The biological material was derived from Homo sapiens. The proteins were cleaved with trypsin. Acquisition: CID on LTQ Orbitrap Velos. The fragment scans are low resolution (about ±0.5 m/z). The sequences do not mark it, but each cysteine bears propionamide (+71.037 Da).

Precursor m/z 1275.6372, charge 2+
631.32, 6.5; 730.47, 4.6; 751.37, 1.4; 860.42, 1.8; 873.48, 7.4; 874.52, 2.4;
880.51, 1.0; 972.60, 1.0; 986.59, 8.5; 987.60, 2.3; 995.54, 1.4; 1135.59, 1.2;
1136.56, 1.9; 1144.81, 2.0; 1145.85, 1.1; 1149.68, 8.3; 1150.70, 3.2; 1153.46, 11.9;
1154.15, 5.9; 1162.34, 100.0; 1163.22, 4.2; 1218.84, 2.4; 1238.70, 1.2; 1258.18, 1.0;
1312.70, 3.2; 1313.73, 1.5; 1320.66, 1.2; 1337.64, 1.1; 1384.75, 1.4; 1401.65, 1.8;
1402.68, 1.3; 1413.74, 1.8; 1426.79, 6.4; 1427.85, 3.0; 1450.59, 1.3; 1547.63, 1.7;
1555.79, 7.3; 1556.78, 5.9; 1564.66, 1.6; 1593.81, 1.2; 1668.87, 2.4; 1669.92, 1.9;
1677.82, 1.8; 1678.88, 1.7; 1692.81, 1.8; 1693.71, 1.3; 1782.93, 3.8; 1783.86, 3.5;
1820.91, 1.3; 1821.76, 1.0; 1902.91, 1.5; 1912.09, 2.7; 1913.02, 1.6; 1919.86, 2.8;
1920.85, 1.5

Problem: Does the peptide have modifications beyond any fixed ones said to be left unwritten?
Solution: Yep: methylation on E15.

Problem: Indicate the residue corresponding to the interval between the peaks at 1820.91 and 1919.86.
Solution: Observed difference: 98.95. Matching residue: valine (V). Residue mass: 99.07.

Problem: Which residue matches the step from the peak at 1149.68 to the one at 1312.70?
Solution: Taking the difference yields 163.02, in agreement with tyrosine (Y), residue mass 163.06.

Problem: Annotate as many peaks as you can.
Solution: y5 (631.32) | y6 (730.47) | y7 (873.48) | y7 13C (874.52) | y8 (986.59) | y8 13C (987.60) | y9 (1149.68) | y9 13C (1150.70) | y19-H2O^2+ or y19-NH3^2+ (1153.46) | y19^2+ (1162.34) | y20^2+ (1218.84) | y10 (1312.70) | y10 13C (1313.73) | b12 (1401.65) | b12 13C (1402.68) | y11 (1426.79) | y11 13C (1427.85) | y12 (1555.79) | y12 13C (1556.78) | y13 (1668.87) | y13 13C (1669.92) | b14 (1677.82) | b14 13C (1678.88) | y14 (1782.93) | y14 13C (1783.86) | b15 (1820.91) | b15 13C (1821.76) | y15 (1912.09) | y15 13C (1913.02) | b16 (1919.86) | b16 13C (1920.85)

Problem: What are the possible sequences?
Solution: NIPTVNENLENYYLE[Methyl]VNQLEK (0.90)

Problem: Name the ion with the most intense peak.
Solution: At m/z 1162.34 the ion is y19^2+, which denotes the last 19 residues (PTVNENLENYYLEVNQLEK), charge 2+.

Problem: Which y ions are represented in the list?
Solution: y5, y6, y7, y8, y9, y10, y11, y12, y13, y14, y15, y19 and y20.

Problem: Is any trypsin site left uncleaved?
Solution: None present.